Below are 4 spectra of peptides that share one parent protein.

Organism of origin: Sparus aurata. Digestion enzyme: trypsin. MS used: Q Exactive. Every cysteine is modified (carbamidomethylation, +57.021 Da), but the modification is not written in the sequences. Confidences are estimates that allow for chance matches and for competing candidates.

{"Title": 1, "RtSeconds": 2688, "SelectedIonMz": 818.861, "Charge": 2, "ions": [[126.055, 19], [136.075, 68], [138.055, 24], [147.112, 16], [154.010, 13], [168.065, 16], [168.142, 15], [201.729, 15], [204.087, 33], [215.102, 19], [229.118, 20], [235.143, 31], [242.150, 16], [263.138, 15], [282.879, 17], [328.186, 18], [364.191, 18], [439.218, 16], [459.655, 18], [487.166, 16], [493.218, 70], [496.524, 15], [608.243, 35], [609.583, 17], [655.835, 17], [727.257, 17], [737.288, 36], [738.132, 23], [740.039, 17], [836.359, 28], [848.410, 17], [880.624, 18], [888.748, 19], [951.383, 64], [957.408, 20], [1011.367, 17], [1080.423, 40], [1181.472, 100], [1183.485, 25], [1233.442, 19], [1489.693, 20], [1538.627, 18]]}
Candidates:
1) VDIQTEDVEDGTCR [0.99]
What each peak is:
493.218,y4
608.243,y5
737.288,y6
836.359,y7
951.383,y8
1080.423,y9
1181.472,y10
215.102,b2
328.186,b3
439.218,b4-NH3

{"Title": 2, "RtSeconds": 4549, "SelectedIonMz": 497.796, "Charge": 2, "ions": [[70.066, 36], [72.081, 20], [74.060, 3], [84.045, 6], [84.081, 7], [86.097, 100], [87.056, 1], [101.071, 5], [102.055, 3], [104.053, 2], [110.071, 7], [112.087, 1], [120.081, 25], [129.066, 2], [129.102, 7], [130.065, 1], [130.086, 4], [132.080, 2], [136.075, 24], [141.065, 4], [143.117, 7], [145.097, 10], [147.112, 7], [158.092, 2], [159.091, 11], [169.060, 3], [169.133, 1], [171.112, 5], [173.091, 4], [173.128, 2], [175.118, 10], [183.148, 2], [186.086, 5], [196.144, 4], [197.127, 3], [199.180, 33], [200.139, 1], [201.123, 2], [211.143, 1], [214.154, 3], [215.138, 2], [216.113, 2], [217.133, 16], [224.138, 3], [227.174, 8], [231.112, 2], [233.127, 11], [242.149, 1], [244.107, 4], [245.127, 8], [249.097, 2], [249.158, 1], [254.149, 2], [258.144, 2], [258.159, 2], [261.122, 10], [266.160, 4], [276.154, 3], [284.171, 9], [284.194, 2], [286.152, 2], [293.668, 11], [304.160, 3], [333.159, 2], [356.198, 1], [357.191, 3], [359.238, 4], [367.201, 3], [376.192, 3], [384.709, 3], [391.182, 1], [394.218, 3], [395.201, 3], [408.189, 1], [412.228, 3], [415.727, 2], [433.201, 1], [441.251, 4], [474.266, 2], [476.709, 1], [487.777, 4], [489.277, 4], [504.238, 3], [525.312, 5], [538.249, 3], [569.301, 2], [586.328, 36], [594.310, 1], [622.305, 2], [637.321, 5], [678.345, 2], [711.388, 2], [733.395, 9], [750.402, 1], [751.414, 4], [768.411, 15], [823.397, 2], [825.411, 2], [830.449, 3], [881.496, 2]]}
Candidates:
1) LLGWIQHK [0.99]
What each peak is:
147.112,y1
284.171,y2
412.228,y3
525.312,y4
711.388,y5
356.198,y5²⁺
768.411,y6
384.709,y6²⁺
881.496,y7
441.251,y7²⁺
227.174,b2
284.194,b3
129.102,y1-H2O
130.086,y1-NH3
266.160,y2-H2O
394.218,y3-H2O
395.201,y3-NH3
376.192,y6-NH3²⁺
199.180,a2
489.277,prec-NH3²⁺
357.191,internal-LGW
84.045,imm(Q-NH3)
84.081,imm(K-NH3)
86.097,imm(L/I)
101.071,imm(Q)
110.071,imm(H)
159.091,imm(W)
Likely interfering peptide: YPFPLSNR/2 at m/z 497.26, with y1 175.118, b2 261.122, b3 408.189, y5 586.328, y6 733.395, y7 830.449

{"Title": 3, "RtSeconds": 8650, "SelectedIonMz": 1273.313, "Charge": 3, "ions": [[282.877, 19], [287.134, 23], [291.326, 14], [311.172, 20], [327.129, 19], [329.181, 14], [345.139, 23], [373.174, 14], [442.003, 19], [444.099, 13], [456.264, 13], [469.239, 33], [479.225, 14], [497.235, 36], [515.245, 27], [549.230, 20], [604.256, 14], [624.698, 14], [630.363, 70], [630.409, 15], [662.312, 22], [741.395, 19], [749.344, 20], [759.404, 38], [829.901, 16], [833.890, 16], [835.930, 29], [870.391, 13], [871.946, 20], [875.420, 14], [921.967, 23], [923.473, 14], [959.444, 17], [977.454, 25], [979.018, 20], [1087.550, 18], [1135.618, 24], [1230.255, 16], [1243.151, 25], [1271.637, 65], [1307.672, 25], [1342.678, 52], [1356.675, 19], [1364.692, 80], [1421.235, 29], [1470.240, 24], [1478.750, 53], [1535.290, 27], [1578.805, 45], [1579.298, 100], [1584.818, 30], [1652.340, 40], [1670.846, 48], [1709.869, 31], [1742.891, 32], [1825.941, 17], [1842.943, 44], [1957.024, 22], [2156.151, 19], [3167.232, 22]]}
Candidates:
1) LGSAADFSLDINETDLSLLTASIQAPSGRDEPCLLK [0.99]
What each peak is:
630.363,y5
759.404,y6
1087.550,y9
1271.637,y11
1342.678,y12
1670.846,y15
835.930,y15²⁺
1842.943,y17
921.967,y17²⁺
2156.151,y20
1243.151,y23²⁺
1307.672,y24²⁺
1364.692,y25²⁺
1421.235,y26²⁺
1478.750,y27²⁺
1535.290,y28²⁺
1578.805,y29²⁺
1652.340,y30²⁺
1709.869,y31²⁺
329.181,b4
515.245,b6
662.312,b7
749.344,b8
977.454,b10
741.395,y6-H2O
1470.240,y27-NH3²⁺
311.172,b4-H2O
497.235,b6-H2O
959.444,b10-H2O
287.134,internal-GSAA
327.129,internal-NET-H2O
345.139,internal-NET
1579.298,y29²⁺ isotope

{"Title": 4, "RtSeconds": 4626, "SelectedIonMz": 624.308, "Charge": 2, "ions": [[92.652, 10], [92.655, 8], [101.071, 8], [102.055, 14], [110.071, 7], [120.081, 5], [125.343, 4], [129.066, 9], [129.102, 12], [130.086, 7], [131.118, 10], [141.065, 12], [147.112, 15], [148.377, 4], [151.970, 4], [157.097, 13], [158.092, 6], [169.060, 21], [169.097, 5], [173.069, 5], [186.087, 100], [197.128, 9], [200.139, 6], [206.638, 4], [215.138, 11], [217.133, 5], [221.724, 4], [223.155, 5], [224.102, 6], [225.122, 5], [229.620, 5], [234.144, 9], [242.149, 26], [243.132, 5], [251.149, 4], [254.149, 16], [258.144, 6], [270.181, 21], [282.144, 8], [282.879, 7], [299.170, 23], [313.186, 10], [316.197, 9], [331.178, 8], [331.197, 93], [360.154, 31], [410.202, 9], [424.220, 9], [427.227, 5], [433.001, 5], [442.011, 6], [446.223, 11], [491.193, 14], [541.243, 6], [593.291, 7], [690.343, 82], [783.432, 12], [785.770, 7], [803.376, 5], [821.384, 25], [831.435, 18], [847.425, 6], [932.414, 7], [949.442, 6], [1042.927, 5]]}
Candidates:
1) ANIQMPFDPSK [0.99]
What each peak is:
147.112,y1
234.144,y2
331.197,y3
446.223,y4
593.291,y5
690.343,y6
821.384,y7
949.442,y8
186.087,b2
299.170,b3
427.227,b4
129.102,y1-H2O
130.086,y1-NH3
313.186,y3-H2O
803.376,y7-H2O
932.414,y8-NH3
169.060,b2-NH3
282.144,b3-NH3
410.202,b4-NH3
541.243,b5-NH3
158.092,a2
242.149,internal-IQ
360.154,internal-PFD
491.193,internal-MPFD
101.071,imm(Q)
120.081,imm(F)

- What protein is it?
  Filamin B (FLNB, A0A671XTP3).